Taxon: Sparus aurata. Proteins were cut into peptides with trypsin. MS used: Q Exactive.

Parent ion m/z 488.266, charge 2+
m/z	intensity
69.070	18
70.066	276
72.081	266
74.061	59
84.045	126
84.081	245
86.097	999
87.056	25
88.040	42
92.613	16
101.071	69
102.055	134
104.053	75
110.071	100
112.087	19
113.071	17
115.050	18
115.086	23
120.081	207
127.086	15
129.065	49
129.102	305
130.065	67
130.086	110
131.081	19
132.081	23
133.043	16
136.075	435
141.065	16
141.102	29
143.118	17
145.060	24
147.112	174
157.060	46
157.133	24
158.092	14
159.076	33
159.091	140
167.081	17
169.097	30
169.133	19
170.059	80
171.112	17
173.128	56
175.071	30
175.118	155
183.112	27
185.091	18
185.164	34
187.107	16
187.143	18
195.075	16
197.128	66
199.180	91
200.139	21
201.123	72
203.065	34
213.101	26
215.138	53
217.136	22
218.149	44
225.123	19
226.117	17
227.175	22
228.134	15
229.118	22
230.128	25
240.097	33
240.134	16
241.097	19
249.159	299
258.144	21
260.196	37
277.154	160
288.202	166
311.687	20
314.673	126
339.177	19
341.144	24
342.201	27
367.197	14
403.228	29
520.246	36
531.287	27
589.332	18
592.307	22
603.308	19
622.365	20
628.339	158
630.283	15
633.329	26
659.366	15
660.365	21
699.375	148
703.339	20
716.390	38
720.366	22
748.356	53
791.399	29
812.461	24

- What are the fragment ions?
  175.118 y1 | 288.202 y2 | 403.228 y3 | 531.287 y4 | 628.339 y5 | 314.673 y5^2 | 699.375 y6 | 812.461 y7 | 277.154 b2 | 158.092 y1-17 | 249.159 a2 | 141.102 AP-28 internal | 169.097 AP internal | 201.123 DL-28 internal | 226.117 PQ internal | 229.118 DL internal | 341.144 PQD internal | 70.066 imm(P) | 84.045 imm(Q-17) | 86.097 imm(L/I) | 88.040 imm(D) | 101.071 imm(Q) | 112.087 imm(R-17) | 136.075 imm(Y)

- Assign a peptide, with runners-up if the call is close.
  YLAPQDLR, probability 0.99

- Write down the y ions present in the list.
  y1, y2, y3, y4, y5, y6 and y7.

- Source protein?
  Ankyrin 3 (ANK3, A0A671XW42), residues 777 to 784.

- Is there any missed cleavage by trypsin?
  None were missed.

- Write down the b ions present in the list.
  b2.